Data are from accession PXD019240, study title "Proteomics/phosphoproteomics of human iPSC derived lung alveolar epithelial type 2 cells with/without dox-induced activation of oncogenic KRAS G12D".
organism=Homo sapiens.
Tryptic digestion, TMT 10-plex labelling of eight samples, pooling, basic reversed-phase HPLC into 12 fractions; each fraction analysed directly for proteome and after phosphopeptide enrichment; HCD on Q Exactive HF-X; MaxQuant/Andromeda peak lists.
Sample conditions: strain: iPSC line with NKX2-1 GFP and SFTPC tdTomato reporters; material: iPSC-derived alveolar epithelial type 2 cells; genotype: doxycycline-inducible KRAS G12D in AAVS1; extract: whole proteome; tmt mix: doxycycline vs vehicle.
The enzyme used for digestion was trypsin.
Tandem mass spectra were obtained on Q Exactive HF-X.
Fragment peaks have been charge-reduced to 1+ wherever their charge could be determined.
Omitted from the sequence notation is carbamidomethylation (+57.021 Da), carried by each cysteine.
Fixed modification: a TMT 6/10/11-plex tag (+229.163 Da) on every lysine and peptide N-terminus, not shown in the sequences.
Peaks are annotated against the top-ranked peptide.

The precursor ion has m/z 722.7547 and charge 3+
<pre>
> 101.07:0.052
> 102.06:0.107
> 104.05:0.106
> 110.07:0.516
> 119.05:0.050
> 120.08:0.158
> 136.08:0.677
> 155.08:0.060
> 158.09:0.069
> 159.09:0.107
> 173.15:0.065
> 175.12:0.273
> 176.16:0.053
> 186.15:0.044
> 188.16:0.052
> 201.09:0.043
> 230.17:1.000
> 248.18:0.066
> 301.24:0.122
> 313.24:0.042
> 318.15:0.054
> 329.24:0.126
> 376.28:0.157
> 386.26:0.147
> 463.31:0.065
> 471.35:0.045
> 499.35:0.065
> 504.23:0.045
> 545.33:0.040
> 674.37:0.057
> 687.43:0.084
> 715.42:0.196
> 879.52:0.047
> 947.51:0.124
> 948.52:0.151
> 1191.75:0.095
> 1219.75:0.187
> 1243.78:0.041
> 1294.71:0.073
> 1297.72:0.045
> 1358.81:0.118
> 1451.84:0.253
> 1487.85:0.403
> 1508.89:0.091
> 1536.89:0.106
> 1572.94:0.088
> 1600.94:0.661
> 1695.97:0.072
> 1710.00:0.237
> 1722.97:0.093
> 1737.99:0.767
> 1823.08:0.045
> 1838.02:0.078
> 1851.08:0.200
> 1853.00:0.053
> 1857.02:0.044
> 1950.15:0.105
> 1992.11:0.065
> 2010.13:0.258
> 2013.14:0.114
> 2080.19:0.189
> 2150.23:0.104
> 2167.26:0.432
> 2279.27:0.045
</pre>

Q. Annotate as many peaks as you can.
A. y1 at 175.12; y8 at 947.51; y10 at 1451.84; y14 at 1838.02; b1 at 329.24; b2 at 386.26; b3 at 499.35; b5 at 715.42; b7 at 1219.75; b10 at 1536.89; b11 at 1722.97; y1-17 at 158.09; a1 at 301.24; a3 at 471.35; a5 at 687.43; a7 at 1191.75; a10 at 1508.89; PGY internal at 318.15; PGYW internal at 504.23; Imm-F at 120.08; Imm-Y at 136.08; Imm-W at 159.09; intact tag at 230.17

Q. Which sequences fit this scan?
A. VGLTDFKPGYWIGVR
P(correct): 0.99
Also possible: none found

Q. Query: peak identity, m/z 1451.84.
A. m/z: 1451.84 | Ion: y10 | Description: the last 10 residues (FKPGYWIGVR), charge 1+

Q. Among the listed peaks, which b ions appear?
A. b1, b2, b3, b5, b7, b10 and b11.